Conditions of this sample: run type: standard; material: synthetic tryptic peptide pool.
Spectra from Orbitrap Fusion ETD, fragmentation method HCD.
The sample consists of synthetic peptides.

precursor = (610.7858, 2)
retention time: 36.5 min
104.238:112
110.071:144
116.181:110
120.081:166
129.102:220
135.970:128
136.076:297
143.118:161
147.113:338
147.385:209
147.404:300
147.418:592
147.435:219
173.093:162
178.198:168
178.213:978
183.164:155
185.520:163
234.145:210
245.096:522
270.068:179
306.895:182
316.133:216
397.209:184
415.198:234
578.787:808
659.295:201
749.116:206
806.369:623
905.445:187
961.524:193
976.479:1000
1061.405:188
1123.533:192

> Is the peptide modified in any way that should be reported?
Yes, this peptide has oxidation on M2.

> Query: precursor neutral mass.
Mass (neutral) 1219.557 Da, computed as (m/z − 1.00728) × 2.

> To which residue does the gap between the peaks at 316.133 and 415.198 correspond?
A difference of 99.065 is observed; it matches valine (V), residue mass 99.068.

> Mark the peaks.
[(147.113, "y1"), (234.145, "y2"), (397.209, "y3"), (806.369, "y6"), (905.445, "y7"), (976.479, "y8"), (245.096, "b2"), (316.133, "b3"), (415.198, "b4"), (129.102, "y1-H2O"), (578.787, "prec-CH4SO^2"), (120.081, "Imm-F"), (136.076, "Imm-Y")]

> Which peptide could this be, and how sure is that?
#1 PM[Oxidation]AVFFDYSK (secure, 99%)